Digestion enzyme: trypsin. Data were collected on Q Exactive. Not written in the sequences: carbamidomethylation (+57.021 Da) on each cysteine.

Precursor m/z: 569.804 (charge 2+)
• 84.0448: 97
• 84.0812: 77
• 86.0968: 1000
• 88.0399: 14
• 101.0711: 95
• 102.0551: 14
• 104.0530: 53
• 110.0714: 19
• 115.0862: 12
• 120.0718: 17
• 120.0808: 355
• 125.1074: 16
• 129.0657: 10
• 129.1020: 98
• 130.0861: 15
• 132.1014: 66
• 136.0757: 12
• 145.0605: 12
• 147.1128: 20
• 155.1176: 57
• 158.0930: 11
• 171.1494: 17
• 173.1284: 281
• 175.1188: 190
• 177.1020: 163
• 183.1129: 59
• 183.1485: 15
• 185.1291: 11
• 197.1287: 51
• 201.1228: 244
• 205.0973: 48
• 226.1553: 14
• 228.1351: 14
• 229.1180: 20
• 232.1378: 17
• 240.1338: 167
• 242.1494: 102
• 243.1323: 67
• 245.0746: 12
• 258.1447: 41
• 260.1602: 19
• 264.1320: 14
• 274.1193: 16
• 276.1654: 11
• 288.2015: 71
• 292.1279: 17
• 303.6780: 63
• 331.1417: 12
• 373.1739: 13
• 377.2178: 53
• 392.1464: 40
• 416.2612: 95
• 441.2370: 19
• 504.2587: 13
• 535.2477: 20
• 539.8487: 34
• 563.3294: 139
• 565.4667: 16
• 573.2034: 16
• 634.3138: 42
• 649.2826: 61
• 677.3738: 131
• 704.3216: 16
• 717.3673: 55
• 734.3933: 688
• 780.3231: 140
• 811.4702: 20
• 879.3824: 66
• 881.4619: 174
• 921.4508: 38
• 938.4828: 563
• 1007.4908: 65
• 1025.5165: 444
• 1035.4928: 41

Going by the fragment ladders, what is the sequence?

For the precursor at m/z 569.804 in charge state 2+, the neutral mass is 1137.593 Da.

Take water plus a proton (19.018) as the start and read the y series from the C-terminus:
y1 175.1188: +156.1010 = R
y2 288.2015: +113.0827 = L/I
y3 416.2612: +128.0597 = Q
y4 563.3294: +147.0682 = F
y5 677.3738: +114.0444 = N
y6 734.3933: +57.0195 = G
y7 881.4619: +147.0686 = F
y8 938.4828: +57.0209 = G
y9 1025.5165: +87.0337 = S
The whole peptide (MH+) lies 113.08 above the last y ion, matching L/I

Reading the b ions from the N-terminus, with a proton (1.007) as the start:
b2 201.1228: +200.1155 = a gap consistent with L/I + S, or T + V
b3 258.1447: +57.0219 = G

The peptide LSGFGNFQLR is the match, with a theoretical mass of 1137.593 Da. The steps do not tell L from I, so the letters chosen there are not shown by the ladders.

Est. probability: 0.99
Interpreted peaks: 86.0968 imm. L/I, 734.3933 y6, 938.4828 y8, 1025.5165 y9, 120.0808 imm. F, 173.1284 a2, 201.1228 b2, 175.1188 y1, 881.4619 y7, 240.1338 b3-H2O, 177.1020 internal-GF-CO, 563.3294 y4, 677.3738 y5, 242.1494 internal-QL, 84.0448 imm. Q-NH3, 101.0711 imm. Q, 416.2612 y3, 288.2015 y2, 183.1129 b2-H2O, 717.3673 y6-NH3, 205.0973 internal-GF, 258.1447 b3, 921.4508 y8-NH3, 441.2370 y7 2+, 292.1279 internal-SGF, 274.1193 internal-SGF-H2O, 504.2587 y9-H2O 2+, 145.0605 internal-SG, 158.0930 y1-NH3